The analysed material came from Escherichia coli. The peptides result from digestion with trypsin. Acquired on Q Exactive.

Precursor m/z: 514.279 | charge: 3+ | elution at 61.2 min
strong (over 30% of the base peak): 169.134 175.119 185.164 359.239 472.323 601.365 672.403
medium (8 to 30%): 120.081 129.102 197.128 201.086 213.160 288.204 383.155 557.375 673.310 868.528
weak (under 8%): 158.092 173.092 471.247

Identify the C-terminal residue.
The residue is arginine (R).

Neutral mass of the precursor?
In daltons, 1539.815, from (m/z − 1.00728) × 3.

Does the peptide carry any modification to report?
None.

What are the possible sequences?
LVEESDPVAELALR
Conf.: confident, 99%

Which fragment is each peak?
| m/z | ion |
|---|---|
| 158.092 | y1-NH3 |
| 169.134 | PV-CO internal |
| 173.092 | AE-CO internal |
| 175.119 | y1 |
| 185.164 | a2 |
| 197.128 | PV internal |
| 201.086 | AE internal |
| 213.160 | b2 |
| 288.204 | y2 |
| 359.239 | y3 |
| 471.247 | b4 |
| 472.323 | y4 |
| 601.365 | y5 |
| 672.403 | y6 |
| 673.310 | b6 |
| 868.528 | y8 |

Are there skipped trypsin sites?
Missed cleavages: none.

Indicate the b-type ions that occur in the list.
b2, b4 and b6.

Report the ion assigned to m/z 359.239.
What appears at m/z 359.239 is y3, namely the last 3 residues (ALR), charge 1+.